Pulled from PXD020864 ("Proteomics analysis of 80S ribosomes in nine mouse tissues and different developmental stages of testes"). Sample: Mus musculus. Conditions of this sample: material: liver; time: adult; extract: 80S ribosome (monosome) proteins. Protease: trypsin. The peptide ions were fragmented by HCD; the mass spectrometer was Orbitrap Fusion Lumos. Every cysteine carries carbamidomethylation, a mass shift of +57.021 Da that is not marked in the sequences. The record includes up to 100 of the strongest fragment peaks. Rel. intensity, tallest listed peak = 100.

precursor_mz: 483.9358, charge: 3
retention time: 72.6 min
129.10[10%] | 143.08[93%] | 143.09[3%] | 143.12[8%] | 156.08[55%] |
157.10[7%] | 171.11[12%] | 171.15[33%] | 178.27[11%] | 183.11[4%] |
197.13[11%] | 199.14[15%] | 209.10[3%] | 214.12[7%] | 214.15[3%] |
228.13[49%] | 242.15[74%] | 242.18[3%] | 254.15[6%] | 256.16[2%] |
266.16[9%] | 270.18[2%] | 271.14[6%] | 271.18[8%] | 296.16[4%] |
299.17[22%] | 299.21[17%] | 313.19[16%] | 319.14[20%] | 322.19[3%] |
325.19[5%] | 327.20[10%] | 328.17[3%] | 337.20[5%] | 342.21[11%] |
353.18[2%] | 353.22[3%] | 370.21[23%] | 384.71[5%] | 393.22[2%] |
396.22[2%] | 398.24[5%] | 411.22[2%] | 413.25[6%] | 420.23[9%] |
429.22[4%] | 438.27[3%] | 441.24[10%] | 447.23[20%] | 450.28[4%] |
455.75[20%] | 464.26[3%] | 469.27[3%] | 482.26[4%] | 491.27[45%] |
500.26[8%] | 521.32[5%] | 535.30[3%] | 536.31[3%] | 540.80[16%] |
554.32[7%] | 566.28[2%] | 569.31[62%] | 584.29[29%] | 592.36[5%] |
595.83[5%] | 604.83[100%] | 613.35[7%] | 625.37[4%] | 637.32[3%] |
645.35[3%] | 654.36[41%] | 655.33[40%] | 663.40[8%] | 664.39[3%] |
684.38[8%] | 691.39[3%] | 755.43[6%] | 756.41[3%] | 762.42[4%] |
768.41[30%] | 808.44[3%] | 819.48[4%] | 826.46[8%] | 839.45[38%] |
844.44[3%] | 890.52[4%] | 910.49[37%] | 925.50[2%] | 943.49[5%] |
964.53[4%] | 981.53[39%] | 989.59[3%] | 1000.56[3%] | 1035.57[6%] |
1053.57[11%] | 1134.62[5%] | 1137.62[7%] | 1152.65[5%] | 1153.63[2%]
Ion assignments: y3 (393.22), y8 (981.53), y8++ (491.27), y9++ (540.80), y10++ (604.83), b2 (242.15), b3 (370.21), b4 (469.27), b8 (910.49), y8-H2O++ (482.26), y10-H2O++ (595.83), b3-NH3 (353.18), b7-H2O++ (396.22), a2 (214.15), a3 (342.21)
First choice: LQQVSRPTFFAR
Assignment confidence: 90%
Lower-ranked matches: none in contention
Chemical formula: C66H104N20O17; Calculated mass: 1448.7888 Da; Precursor error: -2.2 ppm; Matched intensity: 28%; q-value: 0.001; Protein match: Xylosyltransferase 2 (Xylt2, Q9EPL0); Measured neutral mass: 1448.786 Da; Residues the ladder does not order: L1-Q2, S5-T8, F10-R12